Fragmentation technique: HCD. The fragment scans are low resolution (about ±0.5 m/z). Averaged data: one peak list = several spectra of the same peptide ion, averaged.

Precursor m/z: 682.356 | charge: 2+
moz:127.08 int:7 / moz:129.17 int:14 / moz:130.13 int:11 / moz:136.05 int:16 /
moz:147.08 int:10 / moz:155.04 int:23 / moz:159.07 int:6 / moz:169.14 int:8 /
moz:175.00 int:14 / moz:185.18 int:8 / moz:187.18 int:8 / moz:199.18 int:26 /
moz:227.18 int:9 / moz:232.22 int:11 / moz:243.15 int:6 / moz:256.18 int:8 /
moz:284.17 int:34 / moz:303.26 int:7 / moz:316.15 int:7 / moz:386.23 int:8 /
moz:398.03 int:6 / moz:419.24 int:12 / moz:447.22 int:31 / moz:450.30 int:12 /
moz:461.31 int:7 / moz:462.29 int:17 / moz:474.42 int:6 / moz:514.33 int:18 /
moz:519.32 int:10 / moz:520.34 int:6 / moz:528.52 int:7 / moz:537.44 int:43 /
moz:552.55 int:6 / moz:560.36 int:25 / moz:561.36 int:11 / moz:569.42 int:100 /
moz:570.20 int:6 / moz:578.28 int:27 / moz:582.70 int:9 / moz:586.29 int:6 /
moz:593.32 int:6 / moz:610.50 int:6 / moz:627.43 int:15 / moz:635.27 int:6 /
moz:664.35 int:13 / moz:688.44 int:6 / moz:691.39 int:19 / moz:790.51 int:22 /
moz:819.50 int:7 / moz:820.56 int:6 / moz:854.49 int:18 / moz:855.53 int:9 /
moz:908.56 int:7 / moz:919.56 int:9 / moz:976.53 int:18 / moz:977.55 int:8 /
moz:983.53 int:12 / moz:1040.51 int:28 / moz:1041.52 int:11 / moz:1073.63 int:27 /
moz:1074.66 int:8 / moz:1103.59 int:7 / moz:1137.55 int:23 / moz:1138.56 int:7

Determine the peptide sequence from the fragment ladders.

A neutral mass of 1362.697 Da follows from the precursor at m/z 682.356 with charge 2+.

Stepping through the y ions from the C-terminus, beginning from water plus a proton (19.018):
y1 175.00: +155.98 = R
y2 232.22: +57.22 = G
y3 303.26: +71.04 = A
y4 450.30: +147.04 = a mass that would fit F, or M(+15.99)
y5 578.28: +127.98 = K/Q
y6 691.39: +113.11 = L/I
y7 854.49: +163.10 = Y
y8 983.53: +129.04 = E
y9 1040.51: +56.98 = G
y10 1137.55: +97.04 = P
From the last y ion to the intact peptide (MH+): 226.15 = maybe E + P, or L/I + L/I; order not shown

Partial sequence: [226.15 Da]PGEYL(K/Q)[147.04 Da]AGR. I and L are not distinguished.

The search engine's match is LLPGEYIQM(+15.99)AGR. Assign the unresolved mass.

- LL: calculated 226.168, observed 226.15
- M(+15.99): calculated 147.035, observed 147.04
Calculated mass 1362.697 Da; observed 1362.697 Da.

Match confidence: 99%
Assignments:
y1	175.00
y2	232.22
y3	303.26
y4	450.30
y5	578.28
y6	691.39
y7	854.49
y8	983.53
y9	1040.51
y10	1137.55
y10^2+	569.42
b2	227.18
a2	199.18
y5-H2O or y10-H2O^2+	560.36
imm(Y)	136.05
y7 13C	855.53
y9 13C	1041.52
y10 13C	1138.56